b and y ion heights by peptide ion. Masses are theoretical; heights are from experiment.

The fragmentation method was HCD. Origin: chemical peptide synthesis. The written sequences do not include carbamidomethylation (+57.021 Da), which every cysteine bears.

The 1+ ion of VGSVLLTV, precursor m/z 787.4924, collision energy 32
157.097 (8) (b2)
219.134 (51) (y2)
244.129 (74) (b3)
332.218 (9) (y3)
343.198 (56) (b4)
445.302 (7) (y4)
456.282 (100) (b5)
569.366 (25) (b6)
670.413 (13) (b7)

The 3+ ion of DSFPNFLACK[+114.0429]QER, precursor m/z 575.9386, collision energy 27
175.119 (3) (y1)
203.066 (7) (b2)
304.162 (2) (y2)
417.698 (3) (y5++)
432.220 (4) (y3)
453.217 (4) (y6++)
509.759 (2) (y7++)
583.293 (4) (y8++)
640.314 (6) (y9++)
674.358 (4) (y4)
688.841 (100) (y10++)
762.375 (22) (y11++)
834.389 (8) (y5)
905.426 (14) (y6)
1018.510 (6) (y7)
1165.578 (5) (y8)
1279.621 (1) (y9)

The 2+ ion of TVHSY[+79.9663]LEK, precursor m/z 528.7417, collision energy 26
147.113 (5) (y1)
201.123 (5) (b2)
276.155 (1) (y2)
338.182 (9) (b3)
428.684 (100) (y6++)
478.218 (5) (y7++)
632.269 (2) (y4)
668.244 (1) (b5)
719.301 (14) (y5)
781.328 (2) (b6)
856.360 (18) (y6)
910.371 (6) (b7)

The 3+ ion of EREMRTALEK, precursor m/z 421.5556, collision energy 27
147.113 (21) (y1)
276.155 (2) (y2)
286.151 (2) (b2)
351.671 (3) (b5++)
389.239 (1) (y3)
402.195 (3) (b6++)
415.194 (9) (b3)
424.737 (21) (y7++)
437.714 (13) (b7++)
460.277 (1) (y4)
489.258 (2) (y8++)
494.256 (41) (b8++)
558.777 (100) (b9++)
561.324 (2) (y5)